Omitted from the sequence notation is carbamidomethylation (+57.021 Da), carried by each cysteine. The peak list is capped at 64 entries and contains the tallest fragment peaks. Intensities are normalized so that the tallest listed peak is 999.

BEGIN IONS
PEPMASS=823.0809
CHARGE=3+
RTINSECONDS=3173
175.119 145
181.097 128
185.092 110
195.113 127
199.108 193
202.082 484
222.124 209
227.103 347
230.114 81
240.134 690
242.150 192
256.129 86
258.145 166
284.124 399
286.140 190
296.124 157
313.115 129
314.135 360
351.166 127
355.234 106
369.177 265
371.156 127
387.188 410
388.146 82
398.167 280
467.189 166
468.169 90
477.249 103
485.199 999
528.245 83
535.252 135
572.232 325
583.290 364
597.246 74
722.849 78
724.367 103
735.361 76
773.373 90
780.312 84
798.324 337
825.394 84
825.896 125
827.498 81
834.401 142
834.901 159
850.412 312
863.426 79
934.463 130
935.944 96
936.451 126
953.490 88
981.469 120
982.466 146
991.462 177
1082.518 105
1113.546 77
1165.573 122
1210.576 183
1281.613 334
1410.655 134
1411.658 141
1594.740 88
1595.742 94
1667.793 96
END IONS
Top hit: IQLLEGNPGPPADPDGGPRPQADR 0.90
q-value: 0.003; From protein: Mitochondrial antiviral-signaling protein (MAVS, Q7Z434); Taxon: Homo sapiens
Labelled peaks: 175.119 -> y_1, 181.097 -> y_3(2+), 242.150 -> b_2, 355.234 -> b_3, 477.249 -> y_9(2+), 583.290 -> y_11(2+), 773.373 -> y_15(2+), 850.412 -> y_17(2+), 935.944 -> y_19(2+), 936.451 -> y_19(2+) 13C, 953.490 -> y_9, 991.462 -> y_20-H2O(2+), 1113.546 -> y_22(2+), 1165.573 -> y_11

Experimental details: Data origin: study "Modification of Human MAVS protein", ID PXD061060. Organism of origin: Homo sapiens. HEK293 cells transfected with MAVS plasmid 24 h; MAVS immunoprecipitated, SDS-PAGE band excised, DTT/iodoacetamide, trypsin in-gel digestion; C18 nanoLC 85-min gradient, Ultimate 3000 coupled to Orbitrap Exploris 480. Conditions of this sample: strain: HEK293; material: immunoprecipitated MAVS protein gel band; genotype: MAVS overexpression (plasmid transfection); time: 24 h after transfection; extract: MAVS immunoprecipitation, in-gel trypsin digest. The sample was digested using trypsin. The mass spectrometer used was Orbitrap Exploris 480, with HCD as the fragmentation method.